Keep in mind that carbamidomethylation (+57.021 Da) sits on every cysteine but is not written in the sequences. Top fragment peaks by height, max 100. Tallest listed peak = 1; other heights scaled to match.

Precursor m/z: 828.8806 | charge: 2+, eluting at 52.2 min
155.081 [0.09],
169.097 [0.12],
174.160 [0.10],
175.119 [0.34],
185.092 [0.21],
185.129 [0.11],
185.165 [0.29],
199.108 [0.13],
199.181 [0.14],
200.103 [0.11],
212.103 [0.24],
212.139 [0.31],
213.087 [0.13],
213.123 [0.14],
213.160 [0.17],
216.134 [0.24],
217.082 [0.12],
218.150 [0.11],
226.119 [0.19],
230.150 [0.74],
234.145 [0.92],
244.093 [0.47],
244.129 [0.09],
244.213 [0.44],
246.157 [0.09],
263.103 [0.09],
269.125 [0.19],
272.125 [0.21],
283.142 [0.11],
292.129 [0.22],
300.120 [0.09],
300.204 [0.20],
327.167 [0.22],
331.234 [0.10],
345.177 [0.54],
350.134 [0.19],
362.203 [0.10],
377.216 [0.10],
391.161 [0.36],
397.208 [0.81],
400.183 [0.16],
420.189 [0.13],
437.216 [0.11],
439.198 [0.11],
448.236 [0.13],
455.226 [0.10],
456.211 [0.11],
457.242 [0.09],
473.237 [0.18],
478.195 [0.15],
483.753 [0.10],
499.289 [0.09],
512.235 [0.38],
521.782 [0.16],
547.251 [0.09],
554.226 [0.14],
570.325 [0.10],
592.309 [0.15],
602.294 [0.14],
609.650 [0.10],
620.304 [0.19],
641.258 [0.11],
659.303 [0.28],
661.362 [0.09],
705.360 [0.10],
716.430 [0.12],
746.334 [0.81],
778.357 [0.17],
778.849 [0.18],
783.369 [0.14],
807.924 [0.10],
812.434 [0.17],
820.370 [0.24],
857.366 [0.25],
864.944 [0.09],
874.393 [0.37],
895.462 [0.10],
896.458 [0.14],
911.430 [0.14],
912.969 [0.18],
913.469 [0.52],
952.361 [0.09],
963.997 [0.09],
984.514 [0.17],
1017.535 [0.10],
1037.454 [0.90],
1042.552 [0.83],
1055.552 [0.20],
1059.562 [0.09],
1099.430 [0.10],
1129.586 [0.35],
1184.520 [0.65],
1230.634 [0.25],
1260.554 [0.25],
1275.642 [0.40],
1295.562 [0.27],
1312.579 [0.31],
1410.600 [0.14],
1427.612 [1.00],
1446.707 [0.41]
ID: TKDQFYQSFDYSK
Confidence: 0.99
Mods: none
Cleavages seen: 11 of 12
Protein: Nuclease domain containing protein (EHI_101240, C4M8B5)
Protein positions: 447-459
Organism: Entamoeba histolytica
Order taken from the database: S12-K13
Ion assignments: 212.139 = b2-H2O | 213.123 = b2-NH3 | 216.134 = y2-H2O | 230.150 = b2 | 234.145 = y2 | 244.093 = internal DQ | 244.129 = internal KD | 263.103 = internal FD | 292.129 = internal YQ | 327.167 = b3-H2O | 345.177 = b3 | 350.134 = internal SFD | 391.161 = internal DQF | 397.208 = y3 | 439.198 = internal QFY | 455.226 = b4-H2O | 473.237 = b4 | 478.195 = internal QSFD | 512.235 = y4 | 554.226 = internal DQFY | 592.309 = a5 | 602.294 = b5-H2O | 620.304 = b5 | 659.303 = y5 | 746.334 = y6 | 778.357 = y12++ | 783.369 = b6 | 820.370 = precursor-NH3++ | 857.366 = y7-NH3 | 874.393 = y7 | 911.430 = b7 | 1037.454 = y8 | 1184.520 = y9 | 1260.554 = b10 | 1295.562 = y10-NH3 | 1312.579 = y10 | 1427.612 = y11

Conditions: In terms of species, the sample is from Entamoeba histolytica HM-1:IMSS. Conditions of this sample: strain: HM-1:IMSS; material: trophozoites; genotype: HA-EhRacM overexpression; treatment: DSP crosslinking; medium: BIS medium; extract: anti-HA co-immunoprecipitation eluate. The proteins underwent trypsin digestion. Instrument | Orbitrap Fusion Lumos.